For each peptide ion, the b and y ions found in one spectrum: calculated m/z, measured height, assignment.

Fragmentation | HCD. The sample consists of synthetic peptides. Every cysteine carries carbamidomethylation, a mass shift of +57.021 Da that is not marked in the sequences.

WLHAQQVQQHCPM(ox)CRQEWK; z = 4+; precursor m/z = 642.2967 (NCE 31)
mz = 147.113 abundance = 24 ion = y1
mz = 300.171 abundance = 12 ion = b2
mz = 333.192 abundance = 57 ion = y2
mz = 382.696 abundance = 11 ion = b6^2+
mz = 432.230 abundance = 4 ion = b7^2+
mz = 437.230 abundance = 47 ion = b3
mz = 483.206 abundance = 4 ion = y10^3+
mz = 508.267 abundance = 4 ion = b4
mz = 575.760 abundance = 25 ion = y8^2+
mz = 601.601 abundance = 3 ion = y13^3+
mz = 636.325 abundance = 26 ion = b5
mz = 644.287 abundance = 4 ion = y14^3+
mz = 655.776 abundance = 29 ion = y9^2+
mz = 686.973 abundance = 6 ion = y15^3+
mz = 710.652 abundance = 34 ion = y16^3+
mz = 724.305 abundance = 39 ion = y10^2+
mz = 745.332 abundance = 26 ion = b17^3+
mz = 756.339 abundance = 100 ion = y17^3+
mz = 764.384 abundance = 28 ion = b6
mz = 788.334 abundance = 16 ion = y11^2+
mz = 807.358 abundance = 3 ion = b18^3+
mz = 852.364 abundance = 31 ion = y12^2+
mz = 863.452 abundance = 12 ion = b7
mz = 901.898 abundance = 10 ion = y13^2+
mz = 965.927 abundance = 6 ion = y14^2+
mz = 1029.956 abundance = 4 ion = y15^2+
mz = 1065.475 abundance = 4 ion = y16^2+
mz = 1119.569 abundance = 4 ion = b9
mz = 1150.513 abundance = 12 ion = y8
mz = 1310.544 abundance = 4 ion = y9

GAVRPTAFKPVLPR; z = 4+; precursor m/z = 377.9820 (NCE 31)
mz = 129.066 abundance = 10 ion = b2
mz = 175.119 abundance = 8 ion = y1
mz = 192.621 abundance = 1 ion = b4^2+
mz = 272.172 abundance = 20 ion = y2
mz = 291.192 abundance = 30 ion = y5^2+
mz = 355.240 abundance = 2 ion = y6^2+
mz = 384.235 abundance = 2 ion = b4
mz = 385.256 abundance = 23 ion = y3
mz = 427.931 abundance = 2 ion = y11^3+
mz = 460.954 abundance = 3 ion = y12^3+
mz = 481.288 abundance = 3 ion = b5
mz = 484.324 abundance = 21 ion = y4
mz = 563.343 abundance = 1 ion = y10^2+
mz = 581.377 abundance = 100 ion = y5
mz = 709.472 abundance = 4 ion = y6
mz = 856.540 abundance = 1 ion = y7
mz = 928.536 abundance = 1 ion = b9

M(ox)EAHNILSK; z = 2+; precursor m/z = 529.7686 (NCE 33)
mz = 147.113 abundance = 71 ion = y1
mz = 234.145 abundance = 100 ion = y2
mz = 277.085 abundance = 31 ion = b2
mz = 300.116 abundance = 12 ion = b5^2+
mz = 347.229 abundance = 26 ion = y3
mz = 348.122 abundance = 19 ion = b3
mz = 356.211 abundance = 18 ion = y6^2+
mz = 356.658 abundance = 7 ion = b6^2+
mz = 391.730 abundance = 25 ion = y7^2+
mz = 456.251 abundance = 5 ion = y8^2+
mz = 460.313 abundance = 11 ion = y4
mz = 485.181 abundance = 15 ion = b4
mz = 574.356 abundance = 30 ion = y5
mz = 599.224 abundance = 41 ion = b5
mz = 711.415 abundance = 52 ion = y6
mz = 712.308 abundance = 57 ion = b6
mz = 782.452 abundance = 54 ion = y7
mz = 825.392 abundance = 26 ion = b7
mz = 911.495 abundance = 13 ion = y8

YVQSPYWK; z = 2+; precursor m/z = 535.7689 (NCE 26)
mz = 147.113 abundance = 6 ion = y1
mz = 263.139 abundance = 38 ion = b2
mz = 297.158 abundance = 4 ion = y4^2+
mz = 333.192 abundance = 10 ion = y2
mz = 391.198 abundance = 10 ion = b3
mz = 404.703 abundance = 6 ion = y6^2+
mz = 454.237 abundance = 4 ion = y7^2+
mz = 478.230 abundance = 2 ion = b4
mz = 496.255 abundance = 3 ion = y3
mz = 593.308 abundance = 23 ion = y4
mz = 680.340 abundance = 40 ion = y5
mz = 808.399 abundance = 100 ion = y6
mz = 907.467 abundance = 14 ion = y7
mz = 924.425 abundance = 1 ion = b7

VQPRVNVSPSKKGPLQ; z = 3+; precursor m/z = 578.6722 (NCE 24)
mz = 147.076 abundance = 18 ion = y1
mz = 228.134 abundance = 45 ion = b2
mz = 347.703 abundance = 4 ion = b6^2+
mz = 397.238 abundance = 11 ion = b7^2+
mz = 414.235 abundance = 1 ion = y4
mz = 427.758 abundance = 20 ion = y8^2+
mz = 440.754 abundance = 18 ion = b8^2+
mz = 471.274 abundance = 11 ion = y9^2+
mz = 520.809 abundance = 1 ion = y10^2+
mz = 660.891 abundance = 1 ion = b12^2+
mz = 689.402 abundance = 1 ion = b13^2+
mz = 694.399 abundance = 4 ion = b6
mz = 753.941 abundance = 100 ion = y14^2+
mz = 757.457 abundance = 3 ion = y7
mz = 793.468 abundance = 10 ion = b7
mz = 794.470 abundance = 10 ion = b15^2+
mz = 817.970 abundance = 3 ion = y15^2+
mz = 854.509 abundance = 34 ion = y8
mz = 880.500 abundance = 11 ion = b8
mz = 941.541 abundance = 4 ion = y9

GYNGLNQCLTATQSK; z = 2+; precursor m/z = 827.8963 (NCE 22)
mz = 147.113 abundance = 7 ion = y1
mz = 221.092 abundance = 8 ion = b2
mz = 234.145 abundance = 25 ion = y2
mz = 335.135 abundance = 10 ion = b3
mz = 362.203 abundance = 22 ion = y3
mz = 392.156 abundance = 13 ion = b4
mz = 463.251 abundance = 47 ion = y4
mz = 505.241 abundance = 19 ion = b5
mz = 534.288 abundance = 42 ion = y5
mz = 575.780 abundance = 6 ion = y10^2+
mz = 619.283 abundance = 9 ion = b6
mz = 632.322 abundance = 3 ion = y11^2+
mz = 635.336 abundance = 49 ion = y6
mz = 660.832 abundance = 10 ion = y12^2+
mz = 717.854 abundance = 76 ion = y13^2+
mz = 747.342 abundance = 12 ion = b7
mz = 748.420 abundance = 24 ion = y7
mz = 799.386 abundance = 4 ion = y14^2+
mz = 907.373 abundance = 6 ion = b8
mz = 908.451 abundance = 52 ion = y8
mz = 1020.457 abundance = 11 ion = b9
mz = 1036.509 abundance = 42 ion = y9
mz = 1121.504 abundance = 9 ion = b10
mz = 1150.552 abundance = 100 ion = y10
mz = 1192.542 abundance = 10 ion = b11
mz = 1263.636 abundance = 11 ion = y11
mz = 1293.589 abundance = 7 ion = b12
mz = 1320.658 abundance = 30 ion = y12
mz = 1421.648 abundance = 7 ion = b13
mz = 1434.701 abundance = 4 ion = y13
mz = 1508.680 abundance = 3 ion = b14

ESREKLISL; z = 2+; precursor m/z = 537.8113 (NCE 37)
mz = 132.102 abundance = 28 ion = y1
mz = 217.082 abundance = 1 ion = b2
mz = 219.134 abundance = 80 ion = y2
mz = 315.664 abundance = 2 ion = b5^2+
mz = 332.218 abundance = 3 ion = y3
mz = 372.206 abundance = 37 ion = b6^2+
mz = 373.183 abundance = 8 ion = b3
mz = 428.748 abundance = 16 ion = b7^2+
mz = 472.264 abundance = 8 ion = b8^2+
mz = 473.290 abundance = 3 ion = y8^2+
mz = 502.226 abundance = 10 ion = b4
mz = 630.321 abundance = 71 ion = b5
mz = 743.405 abundance = 100 ion = b6
mz = 856.489 abundance = 35 ion = b7
mz = 943.521 abundance = 6 ion = b8

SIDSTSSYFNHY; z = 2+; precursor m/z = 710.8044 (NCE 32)
mz = 182.081 abundance = 9 ion = y1
mz = 201.123 abundance = 100 ion = b2
mz = 316.150 abundance = 56 ion = b3
mz = 319.140 abundance = 98 ion = y2
mz = 403.182 abundance = 7 ion = b4
mz = 433.183 abundance = 57 ion = y3
mz = 580.251 abundance = 47 ion = y4
mz = 743.315 abundance = 32 ion = y5
mz = 830.347 abundance = 43 ion = y6
mz = 917.379 abundance = 61 ion = y7
mz = 1018.427 abundance = 28 ion = y8
mz = 1105.458 abundance = 44 ion = y9
mz = 1220.485 abundance = 94 ion = y10

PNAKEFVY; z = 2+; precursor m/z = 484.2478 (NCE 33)
mz = 182.081 abundance = 100 ion = y1
mz = 212.103 abundance = 38 ion = b2
mz = 281.150 abundance = 14 ion = y2
mz = 283.140 abundance = 24 ion = b3
mz = 344.177 abundance = 19 ion = b6^2+
mz = 393.711 abundance = 10 ion = b7^2+
mz = 411.235 abundance = 15 ion = b4
mz = 540.278 abundance = 21 ion = b5
mz = 685.356 abundance = 5 ion = y5
mz = 687.346 abundance = 36 ion = b6
mz = 756.393 abundance = 7 ion = y6
mz = 786.414 abundance = 20 ion = b7
mz = 870.436 abundance = 11 ion = y7